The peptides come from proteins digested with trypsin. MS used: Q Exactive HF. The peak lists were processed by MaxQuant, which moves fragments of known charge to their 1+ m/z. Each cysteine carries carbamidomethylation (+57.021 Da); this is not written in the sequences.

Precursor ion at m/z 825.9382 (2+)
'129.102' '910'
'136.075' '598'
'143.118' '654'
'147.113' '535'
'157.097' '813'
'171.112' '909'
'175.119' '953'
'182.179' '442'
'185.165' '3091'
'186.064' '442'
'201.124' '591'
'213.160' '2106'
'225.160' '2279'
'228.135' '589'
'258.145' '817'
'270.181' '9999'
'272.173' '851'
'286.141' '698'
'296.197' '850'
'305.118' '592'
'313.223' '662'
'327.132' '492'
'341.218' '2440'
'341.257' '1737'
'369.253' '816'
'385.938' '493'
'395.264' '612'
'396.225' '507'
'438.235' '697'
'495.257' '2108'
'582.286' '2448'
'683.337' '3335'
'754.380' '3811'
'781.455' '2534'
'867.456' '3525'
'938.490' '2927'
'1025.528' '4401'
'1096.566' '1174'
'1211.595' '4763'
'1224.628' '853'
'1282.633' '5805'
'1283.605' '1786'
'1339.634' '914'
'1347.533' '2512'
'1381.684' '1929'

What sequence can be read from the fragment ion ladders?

For precursor m/z 825.9382 and charge 2+: neutral mass 1649.862 Da.

y series from the C-terminal end, starting value H2O + H+ (19.018):
y1 147.113: +128.095 = K
y3 438.235: +291.122 = possibly Q + Y
y4 495.257: +57.022 = G
y5 582.286: +87.029 = S
y6 683.337: +101.051 = T
y7 754.380: +71.043 = A
y8 867.456: +113.076 = L/I
y9 938.490: +71.034 = A
y10 1025.528: +87.038 = S
y11 1096.566: +71.038 = A
y12 1211.595: +115.029 = D
y13 1282.633: +71.038 = A
y14 1381.684: +99.051 = V
Difference between MH+ and the last y ion: 269.19 = possibly L/I + R

b ladder from the N-terminus, baseline proton = 1.007:
b(n) 157.097: +156.090 = possibly R, or G + V
b(n) 270.181: +113.084 = L/I
b(n) 369.253: +99.072 = V

So far the sequence reads [156.090 Da]LVADASALATSG[291.122 Da]K, with masses in place of the unread parts. Read L as L or I.

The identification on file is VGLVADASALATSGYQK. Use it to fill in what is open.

156.090: VG, 156.090 by calculation
291.122: YQ, 291.122 by calculation
Peptide mass: 1649.862 Da (calculated).

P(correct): 99%
Ion assignments: a2 at 129.102, imm(Y) at 136.075, int GL-CO at 143.118, y1 at 147.113, b2 at 157.097, int GL at 171.112, int LV-CO at 185.165, int LV at 213.160, y2-NH3 at 258.145, b3 at 270.181, int VAD at 286.141, int GLVA at 341.218, a4 at 341.257, b4 at 369.253, y3 at 438.235, y4 at 495.257, y5 at 582.286, y6 at 683.337, y7 at 754.380, y8 at 867.456, y9 at 938.490, y10 at 1025.528, y11 at 1096.566, y12 at 1211.595, y13 at 1282.633, y14 at 1381.684